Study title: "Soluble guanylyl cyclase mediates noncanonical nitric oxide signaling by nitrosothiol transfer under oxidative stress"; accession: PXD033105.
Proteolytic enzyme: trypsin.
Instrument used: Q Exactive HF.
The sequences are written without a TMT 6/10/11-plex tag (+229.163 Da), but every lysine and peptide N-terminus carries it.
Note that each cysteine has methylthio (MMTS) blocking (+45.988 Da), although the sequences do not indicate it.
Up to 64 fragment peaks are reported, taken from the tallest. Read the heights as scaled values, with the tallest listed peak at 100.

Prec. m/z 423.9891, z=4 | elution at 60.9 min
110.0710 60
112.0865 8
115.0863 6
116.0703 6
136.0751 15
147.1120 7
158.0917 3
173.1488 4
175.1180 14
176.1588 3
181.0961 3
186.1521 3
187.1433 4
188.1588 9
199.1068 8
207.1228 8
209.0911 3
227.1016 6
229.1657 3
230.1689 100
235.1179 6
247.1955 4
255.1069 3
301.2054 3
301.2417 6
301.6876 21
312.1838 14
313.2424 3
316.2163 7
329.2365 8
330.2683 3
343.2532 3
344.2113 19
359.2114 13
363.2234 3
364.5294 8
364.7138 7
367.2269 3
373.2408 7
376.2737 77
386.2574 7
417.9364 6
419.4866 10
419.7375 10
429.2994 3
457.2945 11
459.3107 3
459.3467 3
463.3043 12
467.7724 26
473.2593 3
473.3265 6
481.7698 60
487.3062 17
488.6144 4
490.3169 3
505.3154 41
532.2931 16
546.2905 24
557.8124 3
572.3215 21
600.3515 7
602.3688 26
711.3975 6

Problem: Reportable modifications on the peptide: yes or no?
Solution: None.

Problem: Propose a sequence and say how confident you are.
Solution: NLDRPHEPEK - 99%

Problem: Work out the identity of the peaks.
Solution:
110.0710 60 [imm. H]
112.0865 8 [imm. R-17]
115.0863 6 [unassigned]
116.0703 6 [unassigned]
136.0751 15 [unassigned]
147.1120 7 [unassigned]
158.0917 3 [unassigned]
173.1488 4 [unassigned]
175.1180 14 [unassigned]
176.1588 3 [unassigned]
181.0961 3 [unassigned]
186.1521 3 [unassigned]
187.1433 4 [unassigned]
188.1588 9 [unassigned]
199.1068 8 [int. EP-28]
207.1228 8 [int. PH-28]
209.0911 3 [int. EP-18]
227.1016 6 [int. EP]
229.1657 3 [unassigned]
230.1689 100 [intact tag]
235.1179 6 [int. PH]
247.1955 4 [unassigned]
255.1069 3 [unassigned]
301.2054 3 [unassigned]
301.2417 6 [unassigned]
301.6876 21 [y3(2+)]
312.1838 14 [unassigned]
313.2424 3 [unassigned]
316.2163 7 [a1]
329.2365 8 [unassigned]
330.2683 3 [unassigned]
343.2532 3 [unassigned]
344.2113 19 [b1]
359.2114 13 [unassigned]
363.2234 3 [unassigned]
364.5294 8 [b7(3+)]
364.7138 7 [b4(2+)]
367.2269 3 [unassigned]
373.2408 7 [unassigned]
376.2737 77 [y1]
386.2574 7 [unassigned]
417.9364 6 [unassigned]
419.4866 10 [p-18(4+)]
419.7375 10 [p-18(4+) M+1]
429.2994 3 [a2]
457.2945 11 [b2]
459.3107 3 [unassigned]
459.3467 3 [unassigned]
463.3043 12 [unassigned]
467.7724 26 [unassigned]
473.2593 3 [b6-17(2+)]
473.3265 6 [unassigned]
481.7698 60 [b6(2+)]
487.3062 17 [y2-18]
488.6144 4 [unassigned]
490.3169 3 [unassigned]
505.3154 41 [y2]
532.2931 16 [unassigned]
546.2905 24 [b7(2+)]
557.8124 3 [unassigned]
572.3215 21 [b3]
600.3515 7 [unassigned]
602.3688 26 [y3]
711.3975 6 [b4-17]

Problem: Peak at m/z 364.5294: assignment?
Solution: The signal at m/z 364.5294 is annotated b7(3+): the first 7 residues (NLDRPHE), charge 3+.